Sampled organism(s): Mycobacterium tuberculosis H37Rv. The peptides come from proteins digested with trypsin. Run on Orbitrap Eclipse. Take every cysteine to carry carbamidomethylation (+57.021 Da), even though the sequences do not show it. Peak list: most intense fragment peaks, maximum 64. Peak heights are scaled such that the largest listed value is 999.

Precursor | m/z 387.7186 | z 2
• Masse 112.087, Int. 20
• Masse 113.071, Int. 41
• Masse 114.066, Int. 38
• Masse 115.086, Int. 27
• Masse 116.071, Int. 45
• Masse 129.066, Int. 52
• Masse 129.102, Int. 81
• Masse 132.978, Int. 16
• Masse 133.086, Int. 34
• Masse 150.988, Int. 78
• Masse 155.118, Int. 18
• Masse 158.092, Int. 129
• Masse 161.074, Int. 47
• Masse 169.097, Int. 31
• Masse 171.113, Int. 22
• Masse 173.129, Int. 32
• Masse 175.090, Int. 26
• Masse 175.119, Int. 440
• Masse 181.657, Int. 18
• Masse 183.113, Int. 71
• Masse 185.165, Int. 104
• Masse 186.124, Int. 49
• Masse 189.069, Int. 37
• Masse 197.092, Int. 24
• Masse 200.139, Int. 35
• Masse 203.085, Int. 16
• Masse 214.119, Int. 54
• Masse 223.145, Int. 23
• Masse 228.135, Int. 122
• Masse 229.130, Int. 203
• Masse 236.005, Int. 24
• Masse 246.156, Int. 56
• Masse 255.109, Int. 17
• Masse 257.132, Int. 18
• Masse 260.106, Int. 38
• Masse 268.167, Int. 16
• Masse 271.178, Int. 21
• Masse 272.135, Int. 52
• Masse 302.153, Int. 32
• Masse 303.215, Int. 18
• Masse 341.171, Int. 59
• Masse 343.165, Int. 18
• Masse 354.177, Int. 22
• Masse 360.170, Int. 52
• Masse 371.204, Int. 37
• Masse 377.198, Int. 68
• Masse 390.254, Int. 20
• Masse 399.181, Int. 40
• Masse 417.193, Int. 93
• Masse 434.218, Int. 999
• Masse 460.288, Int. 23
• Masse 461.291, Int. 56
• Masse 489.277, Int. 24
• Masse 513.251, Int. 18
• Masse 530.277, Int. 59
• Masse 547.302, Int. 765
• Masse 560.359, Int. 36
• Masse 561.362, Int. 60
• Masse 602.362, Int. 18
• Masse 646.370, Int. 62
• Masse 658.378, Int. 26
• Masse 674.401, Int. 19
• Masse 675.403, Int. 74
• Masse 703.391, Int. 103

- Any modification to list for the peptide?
  No, there is none to report.

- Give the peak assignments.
  175.12: y(1) +R
246.16: y(2) +A
377.20: y(3) +M
434.22: y(4) +G
547.30: y(5) +I
646.37: y(6) +V
703.39: y(7) +G
129.07: b(2) +AG
228.14: b(3) +V
158.09: y(1)-NH3
229.13: y(2)-NH3
360.17: y(3)-NH3
417.19: y(4)-NH3
530.28: y(5)-NH3
200.14: a(3)
161.07: int. GM-CO
171.11: int. IG
175.09: int. MA-CO
189.07: int. GM
203.09: int. MA
260.11: int. GMA
302.15: int. IGM
112.09: Imm-R-NH3

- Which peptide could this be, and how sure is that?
  AGVIGMAR (99%)

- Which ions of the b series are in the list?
  b2 and b3.

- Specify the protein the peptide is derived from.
  3-oxoacyl-[acyl-carrier-protein] reductase MabA (mabA, P9WGT3), residues 158 to 165.